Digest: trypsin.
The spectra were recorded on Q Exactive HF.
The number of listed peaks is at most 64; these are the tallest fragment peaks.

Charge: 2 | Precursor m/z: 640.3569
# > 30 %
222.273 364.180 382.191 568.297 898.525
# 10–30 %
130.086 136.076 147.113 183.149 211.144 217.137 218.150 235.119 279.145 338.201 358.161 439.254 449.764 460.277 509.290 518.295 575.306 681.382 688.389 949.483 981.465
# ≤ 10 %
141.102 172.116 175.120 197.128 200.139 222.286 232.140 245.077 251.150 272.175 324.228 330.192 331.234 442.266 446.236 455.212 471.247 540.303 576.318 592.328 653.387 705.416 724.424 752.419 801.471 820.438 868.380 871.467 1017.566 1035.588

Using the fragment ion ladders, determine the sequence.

The precursor has m/z 640.3569 and charge 2+, which gives a neutral mass of 1278.699 Da.

y ions read from the C-terminal end; the starting point is water plus a proton (19.018):
y1 147.113: +128.095 = K
y2 218.150: +71.037 = A
y3 331.234: +113.084 = L/I
y4 460.277: +129.043 = E
y5 575.306: +115.029 = D
y6 688.389: +113.083 = L/I
y7 801.471: +113.082 = L/I
y8 898.525: +97.054 = P
y9 1035.588: +137.063 = H
MH+ - last y ion: 244.12 = a gap that fits F + P, or L/I + M (order open)

The b ladder begins at 1.007 (a proton) and is read from the N-terminus:
b? 382.191: +381.184 = a gap that this step does not resolve
b? 592.328: +210.137 = a gap that fits L/I + P (order open)
b? 705.416: +113.088 = L/I
b? 820.438: +115.022 = D
b? 949.483: +129.045 = E
Remaining mass between the last b ion and MH+ - H2O: 312.21 = possibly R + R

The steps fix (244.12 Da)HPLLDELAK, where a mass stands for residues that they leave open. Read L as L or I.

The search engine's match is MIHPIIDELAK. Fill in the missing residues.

The gap of 244.12 is MI, calculated 244.125.
Total: 1278.701 Da calculated, 1278.699 Da from the precursor.

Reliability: 0.99
Peaks accounted for: 130.09 (y1-NH3) | 147.11 (y1) | 183.15 (internal-PI-CO) | 200.14 (y2-H2O) | 211.14 (internal-PI) | 217.14 (a2) | 218.15 (y2) | 235.12 (internal-HP) | 245.08 (internal-DE) | 251.15 (internal-IH) | 324.23 (internal-PII) | 331.23 (y3) | 358.16 (internal-IDE) | 364.18 (b3-H2O) | 382.19 (b3) | 439.25 (internal-PIID) | 442.27 (y4-H2O) | 449.76 (y8++) | 460.28 (y4) | 471.25 (internal-IIDE) | 509.29 (y9-H2O++) | 518.30 (y9++) | 568.30 (internal-PIIDE) | 575.31 (y5) | 592.33 (b5) | 681.38 (internal-PIIDEL) | 688.39 (y6) | 705.42 (b6) | 801.47 (y7) | 820.44 (b7) | 898.53 (y8) | 949.48 (b8) | 1017.57 (y9-H2O) | 1035.59 (y9)